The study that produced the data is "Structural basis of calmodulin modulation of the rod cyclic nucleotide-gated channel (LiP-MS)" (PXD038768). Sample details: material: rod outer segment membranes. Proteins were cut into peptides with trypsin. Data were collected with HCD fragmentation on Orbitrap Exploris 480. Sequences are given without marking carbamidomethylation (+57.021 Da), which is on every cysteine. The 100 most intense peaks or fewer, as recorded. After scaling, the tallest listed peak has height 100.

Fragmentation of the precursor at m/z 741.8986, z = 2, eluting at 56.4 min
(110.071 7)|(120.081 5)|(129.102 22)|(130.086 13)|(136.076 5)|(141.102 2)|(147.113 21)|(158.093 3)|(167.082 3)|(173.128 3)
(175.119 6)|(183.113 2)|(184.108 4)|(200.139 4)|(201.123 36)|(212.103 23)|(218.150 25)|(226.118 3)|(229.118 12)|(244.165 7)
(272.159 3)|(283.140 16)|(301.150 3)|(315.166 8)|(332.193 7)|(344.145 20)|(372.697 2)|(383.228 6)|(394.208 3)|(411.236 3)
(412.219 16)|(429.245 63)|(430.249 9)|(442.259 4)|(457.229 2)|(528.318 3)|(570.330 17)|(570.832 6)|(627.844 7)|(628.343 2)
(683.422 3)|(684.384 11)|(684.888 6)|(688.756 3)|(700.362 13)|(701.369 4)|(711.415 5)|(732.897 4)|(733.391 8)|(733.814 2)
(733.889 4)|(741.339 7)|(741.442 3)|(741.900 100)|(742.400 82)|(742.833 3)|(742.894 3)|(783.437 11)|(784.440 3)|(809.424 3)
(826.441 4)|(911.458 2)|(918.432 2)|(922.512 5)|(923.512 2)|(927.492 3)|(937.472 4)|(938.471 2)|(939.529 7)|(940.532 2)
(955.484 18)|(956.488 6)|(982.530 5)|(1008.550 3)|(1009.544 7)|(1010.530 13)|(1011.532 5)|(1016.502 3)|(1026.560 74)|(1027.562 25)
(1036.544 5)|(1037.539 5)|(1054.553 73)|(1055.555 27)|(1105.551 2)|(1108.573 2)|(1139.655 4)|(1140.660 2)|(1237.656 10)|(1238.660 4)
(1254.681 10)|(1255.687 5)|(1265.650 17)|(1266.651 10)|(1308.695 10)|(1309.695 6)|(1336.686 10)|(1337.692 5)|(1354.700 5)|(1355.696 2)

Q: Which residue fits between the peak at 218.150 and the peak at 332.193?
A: Gap: 114.043 | Match: asparagine (N) | Residue mass: 114.043

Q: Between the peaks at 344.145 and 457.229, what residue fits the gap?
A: The step is 113.084; leucine or isoleucine (L/I) has residue mass 113.084 and matches it.

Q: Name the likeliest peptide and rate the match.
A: DLDISRPGTVPNAK
Confidence in the match: 99%

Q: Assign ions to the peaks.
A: y1-H2O (129.102); y1-NH3 (130.086); y1 (147.113); internal PN-CO (184.108); y2-H2O (200.139); a2 (201.123); internal PN (212.103); y2 (218.150); b2 (229.118); internal PNA (283.140); y3-NH3 (315.166); y3 (332.193); b3 (344.145); y4-H2O (411.236); y4-NH3 (412.219); y4 (429.245); y4 iso1 (430.249); b4 (457.229); y5 (528.318); y11²⁺ (570.330); y11²⁺ iso1 (570.832); y12²⁺ (627.844); y12²⁺ iso1 (628.343); y13²⁺ (684.384); y13²⁺ iso1 (684.888); b6 (700.362); b6 iso1 (701.369); p-H2O²⁺ (732.897); p-NH3²⁺ (733.391); p-NH3²⁺ iso1 (733.889); p²⁺ (741.900); p²⁺ iso1 (742.400); y8 (783.437); y8 iso1 (784.440); y9-NH3 (922.512); y9-NH3 iso1 (923.512); a9 (927.492); b9-H2O (937.472); b9-H2O iso1 (938.471); y9 (939.529); y9 iso1 (940.532); b9 (955.484); b9 iso1 (956.488); y10-H2O (1008.550); y10-NH3 (1009.544); y10 (1026.560); y10 iso1 (1027.562); b10-H2O (1036.544); b10-H2O iso1 (1037.539); b10 (1054.553); b10 iso1 (1055.555); y11 (1139.655); y11 iso1 (1140.660); y12-NH3 (1237.656); y12-NH3 iso1 (1238.660); y12 (1254.681); y12 iso1 (1255.687); b12 (1265.650); b12 iso1 (1266.651); a13 (1308.695); a13 iso1 (1309.695); b13 (1336.686); b13 iso1 (1337.692)

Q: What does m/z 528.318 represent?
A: That peak, m/z 528.318, is y5: the last 5 residues (VPNAK), charge 1+.

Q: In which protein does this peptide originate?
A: NDRG family member 4 (NDRG4, A0AAA9SKQ0), residues 210 to 223.